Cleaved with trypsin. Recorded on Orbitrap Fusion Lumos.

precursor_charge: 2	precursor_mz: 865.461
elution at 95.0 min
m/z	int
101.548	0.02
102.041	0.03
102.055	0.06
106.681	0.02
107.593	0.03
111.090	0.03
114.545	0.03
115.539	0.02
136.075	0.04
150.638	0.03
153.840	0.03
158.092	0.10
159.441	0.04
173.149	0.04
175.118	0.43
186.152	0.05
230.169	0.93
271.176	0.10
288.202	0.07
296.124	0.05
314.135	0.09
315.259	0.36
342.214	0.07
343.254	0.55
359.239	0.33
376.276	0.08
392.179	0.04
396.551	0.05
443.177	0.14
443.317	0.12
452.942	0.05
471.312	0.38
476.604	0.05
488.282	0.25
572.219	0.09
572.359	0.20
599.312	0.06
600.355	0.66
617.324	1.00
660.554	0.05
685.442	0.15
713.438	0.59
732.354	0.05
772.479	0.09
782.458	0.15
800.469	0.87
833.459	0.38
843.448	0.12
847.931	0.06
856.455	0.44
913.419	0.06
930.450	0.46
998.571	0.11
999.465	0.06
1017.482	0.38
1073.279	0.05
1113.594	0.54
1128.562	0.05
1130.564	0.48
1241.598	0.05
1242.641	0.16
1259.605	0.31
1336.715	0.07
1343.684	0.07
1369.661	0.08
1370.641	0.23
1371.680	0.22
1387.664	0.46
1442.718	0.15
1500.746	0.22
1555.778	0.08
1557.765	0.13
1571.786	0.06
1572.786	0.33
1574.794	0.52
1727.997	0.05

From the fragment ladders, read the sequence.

Precursor neutral mass is 1728.907 Da (m/z 865.461, charge state 2+).

y series (read from the C-terminus; start 19.018, water plus a proton):
y1 175.118: +156.100 = R
y2 288.202: +113.084 = L/I
y3 359.239: +71.037 = A
y4 488.282: +129.043 = E
y5 617.324: +129.042 = E
y6 732.354: +115.030 = D
y8 930.450: +198.096 = possibly P + T
y9 1017.482: +87.032 = S
y10 1130.564: +113.082 = L/I
y11 1259.605: +129.041 = E
y12 1387.664: +128.059 = Q
Final y -> MH+: 342.25 = L/I with the terminal +229.16

b ions, from the N-terminus, starting at a proton (1.007):
b1 343.254: +342.247 = L/I with the terminal +229.16
b2 471.312: +128.058 = Q
b3 600.355: +129.043 = E
b4 713.438: +113.083 = L/I
b5 800.469: +87.031 = S
b7 998.571: +198.102 = possibly P + T
b8 1113.594: +115.023 = D
b9 1242.641: +129.047 = E
b10 1371.680: +129.039 = E
b11 1442.718: +71.038 = A
Taking water and the last b ion from MH+ leaves 269.19 = possibly L/I + R

Sequence with mass gaps: (tmt)-LQELS<198.102>DEEALR. Any L could be I.

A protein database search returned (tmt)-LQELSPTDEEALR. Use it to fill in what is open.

PT weighs 198.100, for the gap of 198.102.
Total: 1728.910 Da calculated, 1728.907 Da from the precursor.

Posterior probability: 99%
Labelled peaks: 175.118 y1 | 288.202 y2 | 359.239 y3 | 488.282 y4 | 617.324 y5 | 732.354 y6 | 930.450 y8 | 1017.482 y9 | 1130.564 y10 | 1259.605 y11 | 1387.664 y12 | 343.254 b1 | 471.312 b2 | 600.355 b3 | 713.438 b4 | 800.469 b5 | 998.571 b7 | 1113.594 b8 | 1242.641 b9 | 1371.680 b10 | 1442.718 b11 | 158.092 y1-NH3 | 271.176 y2-NH3 | 342.214 y3-NH3 | 599.312 y5-H2O | 913.419 y8-NH3 | 999.465 y9-H2O | 1241.598 y11-H2O | 1369.661 y12-H2O | 1370.641 y12-NH3 | 782.458 b5-H2O | 315.259 a1 | 443.317 a2 | 572.359 a3 | 685.442 a4 | 772.479 a5 | 1343.684 a10 | 856.455 parent-H2O 2+ | 296.124 int(PTD-H2O) | 314.135 int(PTD) | 443.177 int(PTDE) | 572.219 int(PTDEE) | 102.055 imm(E) | 230.169 tag ion